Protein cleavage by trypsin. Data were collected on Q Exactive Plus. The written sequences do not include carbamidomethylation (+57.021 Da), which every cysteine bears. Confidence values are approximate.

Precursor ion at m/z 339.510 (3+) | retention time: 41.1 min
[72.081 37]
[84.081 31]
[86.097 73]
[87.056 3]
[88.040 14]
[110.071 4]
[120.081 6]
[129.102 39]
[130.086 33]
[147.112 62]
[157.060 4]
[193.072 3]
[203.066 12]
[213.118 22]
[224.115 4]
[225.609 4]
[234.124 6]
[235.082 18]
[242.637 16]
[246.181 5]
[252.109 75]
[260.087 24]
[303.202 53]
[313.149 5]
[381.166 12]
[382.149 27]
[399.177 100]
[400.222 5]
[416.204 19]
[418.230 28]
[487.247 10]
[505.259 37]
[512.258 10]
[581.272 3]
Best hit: NHFISDGVK 99%
Mods: none; Calculated mass: 1015.5087 Da; Intensity explained: 90%; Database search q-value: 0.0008; Organism: Bos taurus; Observed mass: 1015.508 Da; Cleavage: one end was not made by the enzyme; Residues the ladder does not order: N1-H2
Assignments: 72.08 is imm(V); 84.08 is imm(K-NH3); 86.10 is imm(L/I); 87.06 is a1+; 88.04 is imm(D); 110.07 is imm(H); 120.08 is imm(F); 129.10 is y1-H2O+; 130.09 is y1-NH3+; 147.11 is y1+; 203.07 is internal SD; 224.12 is a2+; 235.08 is b2-NH3+; 246.18 is y2+; 252.11 is b2+; 260.09 is internal SDG; 303.20 is y3+; 381.17 is b3-H2O+; 382.15 is b3-NH3+; 399.18 is b3+; 400.22 is y4-H2O+; 418.23 is y4+; 487.25 is y5-H2O+; 505.26 is y5+; 512.26 is b4+